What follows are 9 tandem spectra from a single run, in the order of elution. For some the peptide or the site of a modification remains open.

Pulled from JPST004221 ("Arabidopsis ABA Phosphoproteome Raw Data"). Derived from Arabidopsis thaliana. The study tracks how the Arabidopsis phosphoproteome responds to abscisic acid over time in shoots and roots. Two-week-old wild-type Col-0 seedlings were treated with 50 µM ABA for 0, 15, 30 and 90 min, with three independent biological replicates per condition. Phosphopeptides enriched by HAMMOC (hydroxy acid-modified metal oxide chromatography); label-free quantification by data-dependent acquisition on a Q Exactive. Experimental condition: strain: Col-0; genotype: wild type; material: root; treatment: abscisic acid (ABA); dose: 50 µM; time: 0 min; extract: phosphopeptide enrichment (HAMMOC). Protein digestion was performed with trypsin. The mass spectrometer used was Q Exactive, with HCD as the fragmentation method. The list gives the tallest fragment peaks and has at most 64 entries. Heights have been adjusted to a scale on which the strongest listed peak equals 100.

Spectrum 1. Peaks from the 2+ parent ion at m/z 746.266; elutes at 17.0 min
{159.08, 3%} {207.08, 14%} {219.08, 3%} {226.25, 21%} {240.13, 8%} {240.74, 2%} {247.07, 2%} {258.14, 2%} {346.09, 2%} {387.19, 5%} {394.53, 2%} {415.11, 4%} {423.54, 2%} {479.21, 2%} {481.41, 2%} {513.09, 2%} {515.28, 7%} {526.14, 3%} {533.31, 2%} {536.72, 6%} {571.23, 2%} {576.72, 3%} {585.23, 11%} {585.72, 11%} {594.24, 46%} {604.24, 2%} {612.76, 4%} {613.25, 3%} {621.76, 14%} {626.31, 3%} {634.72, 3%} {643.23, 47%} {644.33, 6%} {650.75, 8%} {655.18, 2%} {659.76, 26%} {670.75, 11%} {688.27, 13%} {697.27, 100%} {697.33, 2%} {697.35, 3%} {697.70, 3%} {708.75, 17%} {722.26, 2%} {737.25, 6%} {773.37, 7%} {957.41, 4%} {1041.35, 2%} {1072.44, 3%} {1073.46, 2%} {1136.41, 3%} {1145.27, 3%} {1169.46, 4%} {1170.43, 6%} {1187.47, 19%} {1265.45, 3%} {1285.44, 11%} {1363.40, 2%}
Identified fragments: -
Putative peptide: none found

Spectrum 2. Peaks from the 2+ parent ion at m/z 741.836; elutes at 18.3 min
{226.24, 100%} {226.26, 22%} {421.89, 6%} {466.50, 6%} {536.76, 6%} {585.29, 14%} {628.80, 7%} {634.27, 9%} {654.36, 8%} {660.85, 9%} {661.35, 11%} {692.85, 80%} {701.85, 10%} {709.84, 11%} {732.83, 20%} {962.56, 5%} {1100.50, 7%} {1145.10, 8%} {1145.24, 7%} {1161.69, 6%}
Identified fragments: -
Putative peptide: no confident match

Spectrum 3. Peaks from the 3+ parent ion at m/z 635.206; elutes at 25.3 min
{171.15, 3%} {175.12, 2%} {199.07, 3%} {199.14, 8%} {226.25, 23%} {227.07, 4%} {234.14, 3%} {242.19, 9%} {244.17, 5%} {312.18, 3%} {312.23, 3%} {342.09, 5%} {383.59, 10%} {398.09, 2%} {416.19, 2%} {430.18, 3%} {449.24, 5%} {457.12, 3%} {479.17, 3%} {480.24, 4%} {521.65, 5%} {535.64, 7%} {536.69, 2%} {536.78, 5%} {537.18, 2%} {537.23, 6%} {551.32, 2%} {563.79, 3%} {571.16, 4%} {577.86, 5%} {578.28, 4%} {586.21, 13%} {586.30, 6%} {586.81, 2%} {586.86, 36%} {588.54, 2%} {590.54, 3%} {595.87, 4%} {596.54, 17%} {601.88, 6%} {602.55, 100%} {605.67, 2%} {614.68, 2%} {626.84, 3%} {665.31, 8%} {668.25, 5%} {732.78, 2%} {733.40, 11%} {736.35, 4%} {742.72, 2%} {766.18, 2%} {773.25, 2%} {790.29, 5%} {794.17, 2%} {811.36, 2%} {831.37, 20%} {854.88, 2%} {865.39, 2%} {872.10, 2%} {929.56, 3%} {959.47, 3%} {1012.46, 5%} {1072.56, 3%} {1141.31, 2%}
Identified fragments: -
Putative peptide: not identified

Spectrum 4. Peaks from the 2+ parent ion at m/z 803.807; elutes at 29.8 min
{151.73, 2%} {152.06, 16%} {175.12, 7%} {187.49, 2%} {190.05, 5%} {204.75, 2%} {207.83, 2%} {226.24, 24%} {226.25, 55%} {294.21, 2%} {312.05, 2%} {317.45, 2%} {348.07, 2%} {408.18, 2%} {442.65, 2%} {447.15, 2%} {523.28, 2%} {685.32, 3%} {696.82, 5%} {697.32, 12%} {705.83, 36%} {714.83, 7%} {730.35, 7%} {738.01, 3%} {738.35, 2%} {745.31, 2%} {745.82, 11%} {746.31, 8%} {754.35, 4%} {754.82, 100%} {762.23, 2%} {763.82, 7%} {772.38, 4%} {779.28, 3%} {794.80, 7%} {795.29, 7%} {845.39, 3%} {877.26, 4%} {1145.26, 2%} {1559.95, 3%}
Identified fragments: 175.12 y1 +R; 730.35 y6; 845.39 y7 +D; 762.23 b5; 877.26 b6 +D; 408.18 y3-17; 779.28 b6-98; 754.82 precursor-98^2+; 794.80 precursor-18^2+; 795.29 precursor-17^2+
Putative peptide: RRS[Phospho]S[Phospho]DDTGFSYR
Certainty: possible, 55%
Other contenders: something unlisted (possible, 45%)

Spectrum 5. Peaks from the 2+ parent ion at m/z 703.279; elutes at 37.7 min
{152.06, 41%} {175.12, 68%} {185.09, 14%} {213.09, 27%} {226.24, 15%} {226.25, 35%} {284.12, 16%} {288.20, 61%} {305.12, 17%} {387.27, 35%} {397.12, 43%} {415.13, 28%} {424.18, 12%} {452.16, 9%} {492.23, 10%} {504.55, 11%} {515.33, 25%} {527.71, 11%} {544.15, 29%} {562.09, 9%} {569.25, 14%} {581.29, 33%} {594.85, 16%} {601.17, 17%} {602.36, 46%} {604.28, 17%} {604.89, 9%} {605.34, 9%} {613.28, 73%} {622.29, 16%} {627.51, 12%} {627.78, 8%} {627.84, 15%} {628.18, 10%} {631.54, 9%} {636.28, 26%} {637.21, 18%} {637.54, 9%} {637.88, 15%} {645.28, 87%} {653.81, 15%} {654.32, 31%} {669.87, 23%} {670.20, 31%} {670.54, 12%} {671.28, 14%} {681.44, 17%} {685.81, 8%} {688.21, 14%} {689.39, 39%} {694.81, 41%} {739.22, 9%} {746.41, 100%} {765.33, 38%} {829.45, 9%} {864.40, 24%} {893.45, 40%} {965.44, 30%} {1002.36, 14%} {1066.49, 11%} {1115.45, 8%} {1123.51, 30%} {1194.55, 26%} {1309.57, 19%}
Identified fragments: -
Putative peptide: none found

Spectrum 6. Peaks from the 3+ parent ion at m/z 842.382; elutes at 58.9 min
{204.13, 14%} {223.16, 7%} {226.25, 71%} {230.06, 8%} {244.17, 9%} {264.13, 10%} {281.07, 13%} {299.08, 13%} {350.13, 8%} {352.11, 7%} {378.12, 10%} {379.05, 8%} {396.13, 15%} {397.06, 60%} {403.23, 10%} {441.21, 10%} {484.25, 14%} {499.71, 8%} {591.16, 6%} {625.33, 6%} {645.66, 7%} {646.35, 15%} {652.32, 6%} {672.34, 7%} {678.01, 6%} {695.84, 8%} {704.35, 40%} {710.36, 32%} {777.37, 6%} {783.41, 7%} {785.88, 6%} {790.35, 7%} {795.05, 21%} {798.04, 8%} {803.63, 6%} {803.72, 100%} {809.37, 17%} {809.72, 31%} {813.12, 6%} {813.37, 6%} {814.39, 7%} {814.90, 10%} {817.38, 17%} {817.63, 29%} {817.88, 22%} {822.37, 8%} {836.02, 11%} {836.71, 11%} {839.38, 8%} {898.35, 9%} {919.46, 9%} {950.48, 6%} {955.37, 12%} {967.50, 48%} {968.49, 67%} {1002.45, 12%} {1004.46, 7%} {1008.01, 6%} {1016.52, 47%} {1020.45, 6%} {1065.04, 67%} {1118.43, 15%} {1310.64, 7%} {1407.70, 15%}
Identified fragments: -
Putative peptide: not identified

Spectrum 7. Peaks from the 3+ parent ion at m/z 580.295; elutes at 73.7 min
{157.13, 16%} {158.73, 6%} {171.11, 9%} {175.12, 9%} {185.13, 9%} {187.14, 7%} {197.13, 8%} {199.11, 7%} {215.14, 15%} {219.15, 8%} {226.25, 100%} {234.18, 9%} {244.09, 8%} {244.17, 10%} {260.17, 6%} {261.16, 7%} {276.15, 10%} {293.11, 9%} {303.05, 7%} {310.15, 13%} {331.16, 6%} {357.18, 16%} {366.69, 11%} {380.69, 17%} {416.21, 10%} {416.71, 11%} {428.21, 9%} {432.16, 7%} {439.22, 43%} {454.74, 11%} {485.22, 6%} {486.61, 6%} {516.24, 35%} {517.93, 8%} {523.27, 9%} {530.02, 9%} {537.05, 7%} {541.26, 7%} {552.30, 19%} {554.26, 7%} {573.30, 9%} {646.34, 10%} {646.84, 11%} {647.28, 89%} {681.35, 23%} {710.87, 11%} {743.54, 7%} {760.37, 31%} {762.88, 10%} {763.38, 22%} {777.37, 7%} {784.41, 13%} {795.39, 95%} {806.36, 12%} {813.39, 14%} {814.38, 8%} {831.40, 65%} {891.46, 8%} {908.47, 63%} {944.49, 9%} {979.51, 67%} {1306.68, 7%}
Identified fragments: 199.11 y3^2+ +SYK; 681.35 y6 +GNL; 795.39 y7 +N; 908.47 y8 +I; 454.74 y8^2+; 979.51 y9 +A; 647.28 b5; 760.37 b6 +L; 380.69 b6^2+; 831.40 b7 +A; 416.21 b7^2+; 944.49 b8 +I; 891.46 y8-17; 813.39 b7-18; 814.38 b7-17; 157.13 int LA-28; 185.13 int LA
Putative peptide: C[Carbamidomethyl]RGC[Carbamidomethyl]ILAINGNLSYK
Certainty: possible, 60%
Other contenders: something unlisted (possible, 40%)

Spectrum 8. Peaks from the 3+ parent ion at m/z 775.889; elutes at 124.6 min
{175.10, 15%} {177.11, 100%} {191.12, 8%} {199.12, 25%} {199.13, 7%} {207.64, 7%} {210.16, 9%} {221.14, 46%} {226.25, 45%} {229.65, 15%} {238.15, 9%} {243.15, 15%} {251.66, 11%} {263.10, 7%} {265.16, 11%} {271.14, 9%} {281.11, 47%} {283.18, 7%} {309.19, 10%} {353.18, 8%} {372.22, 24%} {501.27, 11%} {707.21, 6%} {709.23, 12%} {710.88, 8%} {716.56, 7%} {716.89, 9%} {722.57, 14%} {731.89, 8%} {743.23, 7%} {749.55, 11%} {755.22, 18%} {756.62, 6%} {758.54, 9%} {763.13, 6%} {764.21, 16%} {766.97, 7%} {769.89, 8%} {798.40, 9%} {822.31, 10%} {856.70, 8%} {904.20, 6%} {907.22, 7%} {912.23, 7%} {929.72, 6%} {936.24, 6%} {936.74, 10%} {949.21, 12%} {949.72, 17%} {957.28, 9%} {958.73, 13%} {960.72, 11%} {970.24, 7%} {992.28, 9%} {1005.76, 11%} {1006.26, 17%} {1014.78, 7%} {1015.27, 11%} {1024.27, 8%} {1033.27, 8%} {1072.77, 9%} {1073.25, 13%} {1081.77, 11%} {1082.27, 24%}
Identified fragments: -
Putative peptide: no confident match

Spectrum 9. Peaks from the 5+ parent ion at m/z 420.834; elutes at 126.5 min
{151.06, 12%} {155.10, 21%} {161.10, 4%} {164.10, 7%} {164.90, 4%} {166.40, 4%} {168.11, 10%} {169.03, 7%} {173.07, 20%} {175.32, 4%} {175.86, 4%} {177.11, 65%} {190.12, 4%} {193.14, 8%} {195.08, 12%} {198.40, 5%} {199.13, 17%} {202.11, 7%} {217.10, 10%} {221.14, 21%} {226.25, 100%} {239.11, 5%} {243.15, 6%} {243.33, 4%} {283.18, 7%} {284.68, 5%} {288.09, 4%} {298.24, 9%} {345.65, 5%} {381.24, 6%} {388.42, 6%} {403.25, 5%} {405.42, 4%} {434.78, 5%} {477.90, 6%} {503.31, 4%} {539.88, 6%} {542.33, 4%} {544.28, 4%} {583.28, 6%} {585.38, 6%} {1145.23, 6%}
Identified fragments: -
Putative peptide: no reliable match